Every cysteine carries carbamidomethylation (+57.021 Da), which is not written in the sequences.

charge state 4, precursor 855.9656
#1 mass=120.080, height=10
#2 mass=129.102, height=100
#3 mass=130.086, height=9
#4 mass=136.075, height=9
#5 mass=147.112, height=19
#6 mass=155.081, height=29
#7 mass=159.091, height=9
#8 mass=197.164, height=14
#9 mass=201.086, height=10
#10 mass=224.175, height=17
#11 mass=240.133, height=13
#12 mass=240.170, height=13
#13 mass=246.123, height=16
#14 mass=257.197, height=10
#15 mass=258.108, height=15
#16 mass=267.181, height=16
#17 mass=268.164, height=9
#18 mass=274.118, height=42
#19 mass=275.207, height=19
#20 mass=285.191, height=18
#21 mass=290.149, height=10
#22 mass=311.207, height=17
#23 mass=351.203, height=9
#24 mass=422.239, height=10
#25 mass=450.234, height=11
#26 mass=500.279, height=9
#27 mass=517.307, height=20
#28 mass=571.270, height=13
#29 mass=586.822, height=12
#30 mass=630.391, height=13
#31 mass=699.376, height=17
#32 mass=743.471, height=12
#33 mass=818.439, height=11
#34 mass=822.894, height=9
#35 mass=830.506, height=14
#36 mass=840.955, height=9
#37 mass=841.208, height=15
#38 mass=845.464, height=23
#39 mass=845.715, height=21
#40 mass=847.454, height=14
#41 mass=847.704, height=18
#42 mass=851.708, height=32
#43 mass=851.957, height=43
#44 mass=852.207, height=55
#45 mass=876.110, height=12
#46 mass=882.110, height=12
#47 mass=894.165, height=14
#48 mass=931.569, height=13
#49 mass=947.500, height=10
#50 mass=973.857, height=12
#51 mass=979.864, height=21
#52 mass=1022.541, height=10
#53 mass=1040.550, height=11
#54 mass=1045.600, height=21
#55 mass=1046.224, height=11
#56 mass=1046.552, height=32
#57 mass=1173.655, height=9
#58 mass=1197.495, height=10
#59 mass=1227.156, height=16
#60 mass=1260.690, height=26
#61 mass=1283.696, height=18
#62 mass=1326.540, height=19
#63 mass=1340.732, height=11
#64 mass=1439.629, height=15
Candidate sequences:
1. (+43.01)-KLAEQELIETSERVQLLHSQNTSLINQKK	very strong
PTMs: carbamylation on the N-terminus
Molecular formula: C146H250N44O50
Monoisotopic mass: 3419.8372 Da
Precursor error: -1.2 ppm
Matched intensity: 52%
Bond coverage: 14 of 28
Order taken from the database: K1-L2, E4-L7, E9-L17, N21-T22, N26-Q27
Ions assigned: 129.102 is y1-H2O, 130.086 is y1-NH3, 147.112 is y1, 257.197 is a2, 267.181 is b2-H2O, 268.164 is b2-NH3, 275.207 is y2, 285.191 is b2, 500.279 is y4-NH3, 517.307 is y4, 630.391 is y5, 699.376 is y12^2, 743.471 is y6, 818.439 is y21^3, 830.506 is y7, 851.708 is p-NH3^4, 851.957 is p-NH3^4 iso1, 852.207 is p-NH3^4 iso2, 947.500 is b16-NH3^2, 1022.541 is y26^3, 1045.600 is y9, 1046.224 is y27^3, 1046.552 is y27^3 iso1, 1173.655 is y10, 1227.156 is y21^2, 1260.690 is y11, 1283.696 is y22^2

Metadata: The sample comes from Homo sapiens. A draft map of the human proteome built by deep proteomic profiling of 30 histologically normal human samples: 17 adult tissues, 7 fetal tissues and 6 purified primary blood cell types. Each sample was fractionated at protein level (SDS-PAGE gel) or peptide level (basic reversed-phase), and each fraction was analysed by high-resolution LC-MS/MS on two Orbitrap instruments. Sample conditions: clinical group: histologically normal; time: fetal; material: heart; extract: basic reversed-phase peptide fractionation; method: basic reversed-phase fractionation, LTQ Orbitrap Elite; fraction: 08. The peptides come from proteins digested with trypsin. Fragmentation technique: HCD.